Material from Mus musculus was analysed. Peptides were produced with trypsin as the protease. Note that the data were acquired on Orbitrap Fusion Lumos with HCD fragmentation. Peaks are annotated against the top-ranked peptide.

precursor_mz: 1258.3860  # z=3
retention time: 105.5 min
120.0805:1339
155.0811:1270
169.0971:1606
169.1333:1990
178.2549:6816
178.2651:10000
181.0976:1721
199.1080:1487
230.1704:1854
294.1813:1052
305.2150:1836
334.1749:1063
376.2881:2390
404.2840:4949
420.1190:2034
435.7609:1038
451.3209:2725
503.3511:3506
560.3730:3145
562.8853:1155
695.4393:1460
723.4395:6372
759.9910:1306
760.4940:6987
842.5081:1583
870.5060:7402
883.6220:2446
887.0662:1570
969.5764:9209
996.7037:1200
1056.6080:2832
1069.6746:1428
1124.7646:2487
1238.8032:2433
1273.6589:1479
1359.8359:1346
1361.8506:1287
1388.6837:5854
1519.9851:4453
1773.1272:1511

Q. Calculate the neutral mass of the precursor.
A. By the relation M = (m/z − 1.00728) × 3, M is 3772.136 Da.

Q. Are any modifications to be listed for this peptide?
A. Yes, the peptide bears a TMTpro tag on the N-terminus, carbamidomethylation on C9, a TMTpro tag on K27 and a TMTpro tag on K28.

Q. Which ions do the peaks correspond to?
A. y1 +K[TMTpro] 451.32, y2 +K[TMTpro] 883.62, y3 +L 996.70, y5 +GA 1124.76, y5²⁺ 562.89, y6 +N 1238.80, y9 +PAI 1519.99, y9²⁺ 760.49, y12 +GPV 1773.13, y12²⁺ 887.07, b1 +[TMTpro]-V 404.28, b2 +V 503.35, b3 +G 560.37, b4 +Y 723.44, b5 +F 870.51, b6 +V 969.58, b7 +S 1056.61, b9 +GC[Carbamidomethyl] 1273.66, b10 +D 1388.68, a1 376.29, a4 695.44, a5 842.51, GP internal 155.08, PA internal 169.10, PT-H2O internal 181.10, PT internal 199.11, PVP internal 294.18, FVS internal 334.17, SGC[Carbamidomethyl]D internal 420.12, F immonium 120.08, tag ion 305.22

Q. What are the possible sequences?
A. [TMTpro]-VVGYFVSGC[Carbamidomethyl]DPTIMGIGPVPAINGALK[TMTpro]K[TMTpro]
Confidence: near certain

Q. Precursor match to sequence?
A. Calculated m/z 1258.3820 implies an error of +3.2 ppm.

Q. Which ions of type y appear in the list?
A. y1, y2, y3, y5, y6, y9 and y12.